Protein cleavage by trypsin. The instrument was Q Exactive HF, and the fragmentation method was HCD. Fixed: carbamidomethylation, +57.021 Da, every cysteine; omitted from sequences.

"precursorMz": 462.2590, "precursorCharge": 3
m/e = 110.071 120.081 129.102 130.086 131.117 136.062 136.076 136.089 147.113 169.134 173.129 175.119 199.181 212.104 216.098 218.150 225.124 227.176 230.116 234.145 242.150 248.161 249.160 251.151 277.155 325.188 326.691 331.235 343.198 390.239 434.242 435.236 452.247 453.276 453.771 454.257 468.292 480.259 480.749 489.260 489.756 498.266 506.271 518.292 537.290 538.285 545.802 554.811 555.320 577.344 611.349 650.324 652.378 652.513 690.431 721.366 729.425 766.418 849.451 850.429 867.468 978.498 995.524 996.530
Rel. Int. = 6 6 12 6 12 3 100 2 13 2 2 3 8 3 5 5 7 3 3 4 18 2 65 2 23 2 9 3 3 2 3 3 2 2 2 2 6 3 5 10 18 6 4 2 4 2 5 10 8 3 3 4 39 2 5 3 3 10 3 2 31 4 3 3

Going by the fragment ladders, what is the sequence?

Charge 3+ and m/z 462.2590 put the neutral mass of the precursor at 1383.755 Da.

Reading from the C-terminal end, the y series starts at water plus a proton (19.018):
y1 147.113: +128.095 = K
y2 218.150: +71.037 = A
y3 331.235: +113.085 = L/I
y4 468.292: +137.057 = H
y5 555.320: +87.028 = S
y6 652.378: +97.058 = P
y7 766.418: +114.040 = N
y8 867.468: +101.050 = T
y9 995.524: +128.056 = Q
Mass difference, last y ion to MH+: 389.24 = an unread stretch

b ions read from the N-terminal end; the starting point is a proton (1.007):
b2 277.155: +276.148 = a gap that fits L/I + Y (order open)
b3 390.239: +113.084 = L/I
b4 518.292: +128.053 = Q

Together the steps give [276.148]LQTNPSHLAK, with each open stretch written as its mass. L stands for leucine or isoleucine, which have the same mass.

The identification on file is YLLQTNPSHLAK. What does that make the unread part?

The gap of 276.148 is YL, calculated 276.147.
The peptide's calculated mass is 1383.751 Da.

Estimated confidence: high, 99%
Fragment annotation:
ion	m/z
imm. H	110.071
y1-H2O	129.102
y1-NH3	130.086
imm. Y	136.076
y1	147.113
int(LL-CO)	199.181
int(NP)	212.104
int(TN)	216.098
y2	218.150
int(LL)	227.176
int(LQ)	242.150
a2	249.160
int(HL)	251.151
b2	277.155
int(LQT-H2O)	325.188
y6(2+)	326.691
y3	331.235
int(LQT)	343.198
b3	390.239
y8(2+)	434.242
int(PSHL)	435.236
y4	468.292
y9-H2O(2+)	489.260
y9-NH3(2+)	489.756
y9(2+)	498.266
int(PSHLA)	506.271
b4	518.292
y10-H2O(2+)	545.802
y10(2+)	554.811
y5	555.320
y11(2+)	611.349
y6	652.378
y7	766.418
y8-H2O	849.451
y8-NH3	850.429
y8	867.468
y9-NH3	978.498
y9	995.524
y9 13C	996.530